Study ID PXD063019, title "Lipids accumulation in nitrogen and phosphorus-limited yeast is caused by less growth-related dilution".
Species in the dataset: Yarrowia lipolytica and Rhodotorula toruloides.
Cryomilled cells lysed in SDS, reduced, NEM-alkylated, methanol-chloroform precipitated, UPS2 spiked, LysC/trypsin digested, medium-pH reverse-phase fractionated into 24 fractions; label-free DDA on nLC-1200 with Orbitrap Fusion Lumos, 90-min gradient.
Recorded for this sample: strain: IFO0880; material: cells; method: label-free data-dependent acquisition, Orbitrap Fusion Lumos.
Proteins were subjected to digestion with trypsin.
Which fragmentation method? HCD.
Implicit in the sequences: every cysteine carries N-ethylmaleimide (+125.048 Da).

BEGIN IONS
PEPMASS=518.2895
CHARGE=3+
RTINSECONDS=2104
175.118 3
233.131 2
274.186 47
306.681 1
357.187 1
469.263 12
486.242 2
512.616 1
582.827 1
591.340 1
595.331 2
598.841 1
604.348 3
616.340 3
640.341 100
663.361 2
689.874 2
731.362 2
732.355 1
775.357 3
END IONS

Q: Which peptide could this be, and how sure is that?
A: AREVRPLDGAVDVR
Match probability: 0.99

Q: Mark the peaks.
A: 175.118 is y1 | 274.186 is y2 | 616.340 is y6 | 731.362 is y7 | 598.841 is y11(2+) | 663.361 is y12(2+) | 357.187 is b3 | 306.681 is b5(2+) | 469.263 is b8(2+) | 582.827 is b11(2+) | 640.341 is b12(2+) | 689.874 is b13(2+) | 595.331 is b5-17 | 512.616 is precursor-17(3+)

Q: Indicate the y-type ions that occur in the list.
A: y1, y2, y6, y7, y11 and y12.